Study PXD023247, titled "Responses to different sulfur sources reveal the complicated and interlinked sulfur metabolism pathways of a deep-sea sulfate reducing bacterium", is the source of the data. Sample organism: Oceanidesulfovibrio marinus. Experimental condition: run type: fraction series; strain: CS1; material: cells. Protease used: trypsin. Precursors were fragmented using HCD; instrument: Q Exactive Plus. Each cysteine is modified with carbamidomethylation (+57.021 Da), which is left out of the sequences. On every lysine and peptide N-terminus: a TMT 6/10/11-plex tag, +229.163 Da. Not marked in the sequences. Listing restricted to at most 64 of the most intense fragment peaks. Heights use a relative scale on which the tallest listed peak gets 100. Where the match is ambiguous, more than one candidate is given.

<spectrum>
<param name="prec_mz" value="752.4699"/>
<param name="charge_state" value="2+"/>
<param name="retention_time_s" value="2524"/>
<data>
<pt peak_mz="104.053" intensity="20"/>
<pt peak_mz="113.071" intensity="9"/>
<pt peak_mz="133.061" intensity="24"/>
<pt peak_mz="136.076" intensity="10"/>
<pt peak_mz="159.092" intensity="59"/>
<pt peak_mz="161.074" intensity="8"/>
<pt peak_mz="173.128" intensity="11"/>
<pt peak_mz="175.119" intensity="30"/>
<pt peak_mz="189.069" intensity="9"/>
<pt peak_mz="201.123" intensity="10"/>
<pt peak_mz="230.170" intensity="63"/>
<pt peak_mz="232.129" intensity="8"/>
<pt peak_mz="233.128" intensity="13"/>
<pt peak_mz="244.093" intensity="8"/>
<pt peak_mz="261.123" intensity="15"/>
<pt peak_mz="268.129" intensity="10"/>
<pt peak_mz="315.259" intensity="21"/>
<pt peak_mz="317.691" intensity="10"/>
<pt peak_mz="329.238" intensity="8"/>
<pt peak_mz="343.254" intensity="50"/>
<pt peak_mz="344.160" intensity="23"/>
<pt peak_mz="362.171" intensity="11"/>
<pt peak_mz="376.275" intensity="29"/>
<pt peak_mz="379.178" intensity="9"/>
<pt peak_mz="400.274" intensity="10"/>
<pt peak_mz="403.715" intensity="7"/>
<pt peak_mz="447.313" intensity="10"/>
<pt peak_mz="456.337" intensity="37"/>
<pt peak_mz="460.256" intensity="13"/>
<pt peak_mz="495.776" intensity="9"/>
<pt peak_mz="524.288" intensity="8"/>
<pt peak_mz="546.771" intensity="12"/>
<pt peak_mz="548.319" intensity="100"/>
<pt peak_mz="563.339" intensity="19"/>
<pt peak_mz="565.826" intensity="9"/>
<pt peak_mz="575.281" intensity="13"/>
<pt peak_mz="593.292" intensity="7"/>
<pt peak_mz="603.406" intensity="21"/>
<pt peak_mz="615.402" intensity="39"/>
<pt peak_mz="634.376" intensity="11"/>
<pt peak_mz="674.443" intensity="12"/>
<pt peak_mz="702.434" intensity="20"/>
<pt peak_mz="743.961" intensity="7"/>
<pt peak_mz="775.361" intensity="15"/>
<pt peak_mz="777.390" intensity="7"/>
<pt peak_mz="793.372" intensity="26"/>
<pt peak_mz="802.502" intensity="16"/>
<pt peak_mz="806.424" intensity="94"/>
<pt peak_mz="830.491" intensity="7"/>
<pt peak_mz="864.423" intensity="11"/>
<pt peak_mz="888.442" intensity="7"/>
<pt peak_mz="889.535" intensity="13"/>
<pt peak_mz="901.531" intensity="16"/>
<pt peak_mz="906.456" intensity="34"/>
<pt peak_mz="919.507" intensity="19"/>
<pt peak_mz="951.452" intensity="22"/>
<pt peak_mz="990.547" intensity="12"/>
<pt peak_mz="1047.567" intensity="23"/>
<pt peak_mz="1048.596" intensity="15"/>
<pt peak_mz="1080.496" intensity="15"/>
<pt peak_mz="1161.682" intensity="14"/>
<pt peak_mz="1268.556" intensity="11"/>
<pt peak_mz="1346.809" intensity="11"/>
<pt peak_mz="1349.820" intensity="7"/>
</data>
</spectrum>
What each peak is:
mz,ion
376.275,y1
447.313,y2
615.402,y4
702.434,y5
830.491,y6
901.531,y7
1048.596,y8
1161.682,y9
343.254,b1
456.337,b2
603.406,b3
674.443,b4
802.502,b5
889.535,b6
315.259,a1
743.961,precursor-NH3++
460.256,int. LFAQ
230.170,cleaved tag
Top hit: ILFAQSPAAK (almost certain, 99%)
Modified residues: only the fixed ones; Monoisotopic mass: 1502.9226 Da; Precursor mass error: +1.7 ppm; Matched intensity: 33%; Neutral mass: 1502.925 Da